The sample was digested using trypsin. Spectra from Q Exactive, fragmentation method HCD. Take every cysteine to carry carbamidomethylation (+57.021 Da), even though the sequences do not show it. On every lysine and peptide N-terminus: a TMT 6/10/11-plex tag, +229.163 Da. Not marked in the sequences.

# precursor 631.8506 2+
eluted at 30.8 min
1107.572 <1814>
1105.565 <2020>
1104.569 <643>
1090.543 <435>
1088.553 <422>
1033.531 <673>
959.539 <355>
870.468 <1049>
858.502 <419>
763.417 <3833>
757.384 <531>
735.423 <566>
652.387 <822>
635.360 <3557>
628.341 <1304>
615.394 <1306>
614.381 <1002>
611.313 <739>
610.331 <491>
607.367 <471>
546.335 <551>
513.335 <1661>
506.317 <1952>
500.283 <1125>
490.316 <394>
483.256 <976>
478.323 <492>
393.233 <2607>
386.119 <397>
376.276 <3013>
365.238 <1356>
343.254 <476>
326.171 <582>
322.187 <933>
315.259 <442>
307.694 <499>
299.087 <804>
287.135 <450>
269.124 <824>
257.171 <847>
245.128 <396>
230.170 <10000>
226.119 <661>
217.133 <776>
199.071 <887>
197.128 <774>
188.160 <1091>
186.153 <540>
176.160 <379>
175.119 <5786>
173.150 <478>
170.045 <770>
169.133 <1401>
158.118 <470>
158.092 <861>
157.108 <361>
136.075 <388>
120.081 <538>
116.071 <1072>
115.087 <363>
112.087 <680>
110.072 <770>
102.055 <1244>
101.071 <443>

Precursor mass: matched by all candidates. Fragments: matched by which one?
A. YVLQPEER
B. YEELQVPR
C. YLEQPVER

Option C. Counting the matched b and y ions gives 4 for A, 3 for B and 10 for C.

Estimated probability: 0.99
Peak labels: [(101.071, "imm. Q"), (102.055, "imm. E"), (112.087, "imm. R-NH3"), (136.075, "imm. Y"), (157.108, "y1-H2O"), (158.092, "y1-NH3"), (175.119, "y1"), (230.170, "tag ion"), (287.135, "y2-NH3"), (326.171, "PVE internal"), (365.238, "a1"), (393.233, "b1"), (478.323, "a2"), (483.256, "y4-NH3"), (500.283, "y4"), (506.317, "b2"), (607.367, "a3"), (610.331, "y5-H2O"), (611.313, "y5-NH3"), (628.341, "y5"), (635.360, "b3"), (735.423, "a4"), (757.384, "y6"), (763.417, "b4"), (870.468, "y7"), (959.539, "b6")]